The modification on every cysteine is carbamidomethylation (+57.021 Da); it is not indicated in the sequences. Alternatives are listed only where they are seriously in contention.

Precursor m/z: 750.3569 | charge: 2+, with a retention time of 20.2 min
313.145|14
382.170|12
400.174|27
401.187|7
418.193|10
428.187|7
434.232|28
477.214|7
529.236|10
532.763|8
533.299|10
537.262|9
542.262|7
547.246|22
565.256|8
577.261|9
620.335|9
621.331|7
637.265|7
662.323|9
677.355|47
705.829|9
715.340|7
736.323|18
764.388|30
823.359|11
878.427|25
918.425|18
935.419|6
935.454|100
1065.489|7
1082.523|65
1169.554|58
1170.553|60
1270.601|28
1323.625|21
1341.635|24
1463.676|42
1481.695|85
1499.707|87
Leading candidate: ASATSFGNSGSVSATR [0.99]
Modifications: none | Molecular formula: C60H98N20O25 | Explained intensity: 75% | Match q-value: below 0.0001 | Neutral mass: 1498.699 Da | Peptide ends: one end was not made by the enzyme | Order not shown by the fragments: A1-S2, S13-R16
Interpreted peaks: y4 (434.232), y5 (533.299), y6 (620.335), y7 (677.355), y8 (764.388), y9 (878.427), y10 (935.454), y11 (1082.523), y12 (1169.554), y13 (1270.601), y14 (1341.635), b5 (418.193), b6 (565.256), b8 (736.323), b9 (823.359), y10-NH3 (918.425), y11-NH3 (1065.489), y11-H2O 2+ (532.763), y14-H2O (1323.625), y14-H2O 2+ (662.323), y15-H2O 2+ (705.829), b4-H2O (313.145), b6-H2O (547.246), a6 (537.262), precursor (1499.707), y12 iso1 (1170.553)

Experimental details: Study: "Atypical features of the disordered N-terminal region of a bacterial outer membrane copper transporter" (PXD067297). Sample origin: Caulobacter vibrioides NA1000. Recorded for this sample: strain: NA1000; medium: PYE. Digested with trypsin. Run on timsTOF Pro.